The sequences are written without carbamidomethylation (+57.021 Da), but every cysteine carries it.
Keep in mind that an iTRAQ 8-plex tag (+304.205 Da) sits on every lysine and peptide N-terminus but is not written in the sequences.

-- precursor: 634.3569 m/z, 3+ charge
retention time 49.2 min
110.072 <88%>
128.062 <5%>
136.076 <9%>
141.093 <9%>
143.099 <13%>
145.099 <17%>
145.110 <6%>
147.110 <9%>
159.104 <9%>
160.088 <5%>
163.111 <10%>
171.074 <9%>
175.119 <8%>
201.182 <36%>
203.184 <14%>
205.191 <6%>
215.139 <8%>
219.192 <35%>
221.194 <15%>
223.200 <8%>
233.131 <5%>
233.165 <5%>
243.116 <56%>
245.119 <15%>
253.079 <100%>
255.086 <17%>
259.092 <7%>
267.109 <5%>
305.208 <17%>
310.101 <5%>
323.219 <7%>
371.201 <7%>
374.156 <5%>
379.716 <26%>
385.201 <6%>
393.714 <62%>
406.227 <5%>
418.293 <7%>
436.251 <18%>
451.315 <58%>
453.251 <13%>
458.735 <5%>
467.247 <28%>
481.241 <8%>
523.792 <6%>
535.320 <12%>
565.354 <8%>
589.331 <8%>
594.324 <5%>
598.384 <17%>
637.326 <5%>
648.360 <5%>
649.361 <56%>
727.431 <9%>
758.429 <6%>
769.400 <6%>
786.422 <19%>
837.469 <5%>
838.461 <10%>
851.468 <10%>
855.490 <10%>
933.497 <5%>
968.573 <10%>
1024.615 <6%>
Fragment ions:
451.315 y1+
598.384 y2+
727.431 y3+
855.490 y4+
968.573 y5+
436.251 b1+
535.320 b2+
649.361 b3+
786.422 b4+
393.714 b4++
933.497 b5+
467.247 b5++
523.792 b6++
837.469 y4-H2O+
838.461 y4-NH3+
769.400 b4-NH3+
385.201 b4-NH3++
458.735 b5-NH3++
758.429 a4+
110.072 imm H
Candidate sequences:
#1 MVNHFIQEFK (secure, 99%)
Formula: C74[13C]14H137N21[15N]2O21S; Calculated monoisotopic mass: 1900.0490 Da; Precursor error: -0.1 ppm; Matched intensity: 43%; Precursor neutral mass: 1900.049 Da; Order taken from the database: none

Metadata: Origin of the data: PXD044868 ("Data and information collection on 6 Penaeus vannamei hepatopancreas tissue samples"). The sample originates from Penaeus vannamei. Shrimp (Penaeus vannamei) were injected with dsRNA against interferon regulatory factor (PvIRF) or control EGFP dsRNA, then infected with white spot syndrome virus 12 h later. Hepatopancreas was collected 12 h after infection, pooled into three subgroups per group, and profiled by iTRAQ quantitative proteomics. Recorded for this sample: material: hepatopancreas; treatment: white spot syndrome virus infection; time: 12 h post infection. Proteolysis was carried out with trypsin. Data acquired on Q Exactive HF.